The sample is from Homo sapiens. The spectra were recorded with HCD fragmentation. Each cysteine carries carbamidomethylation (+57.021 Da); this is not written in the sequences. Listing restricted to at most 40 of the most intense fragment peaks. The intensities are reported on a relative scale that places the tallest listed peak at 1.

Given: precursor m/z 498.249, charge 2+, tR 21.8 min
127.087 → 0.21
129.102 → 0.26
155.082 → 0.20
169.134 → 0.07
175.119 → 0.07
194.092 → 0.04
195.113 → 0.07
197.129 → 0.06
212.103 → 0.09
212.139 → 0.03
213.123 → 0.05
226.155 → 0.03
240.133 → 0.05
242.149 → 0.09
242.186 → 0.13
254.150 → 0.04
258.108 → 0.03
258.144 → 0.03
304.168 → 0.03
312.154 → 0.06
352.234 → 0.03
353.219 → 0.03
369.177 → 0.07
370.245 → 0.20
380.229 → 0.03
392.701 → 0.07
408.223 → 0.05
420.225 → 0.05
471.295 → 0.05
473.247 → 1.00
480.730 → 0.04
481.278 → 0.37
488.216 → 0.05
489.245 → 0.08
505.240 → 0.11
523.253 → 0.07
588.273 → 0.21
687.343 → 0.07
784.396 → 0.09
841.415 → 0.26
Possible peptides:
  GPGPVDPSNR (99%)
Modifications: none
Elemental formula: C41H66N14O15
Theoretical neutral mass: 994.4832 Da
Protein: Cingulin (CGN, Q9P2M7)
Residues: 143-152
Measured neutral mass: 994.483 Da
Order taken from the database: G1-P2, P7-N9
Labelled peaks: 175.119 is y1; 473.247 is y4; 588.273 is y5; 687.343 is y6; 784.396 is y7; 392.701 is y7^2; 841.415 is y8; 155.082 is b2; 212.103 is b3; 408.223 is b5; 523.253 is b6; 194.092 is b3-H2O; 505.240 is b6-H2O; 127.087 is a2; 380.229 is a5; 489.245 is p-H2O^2; 169.134 is PV-CO internal; 197.129 is PV internal; 254.150 is GPV internal; 312.154 is PVD internal; 369.177 is GPVD internal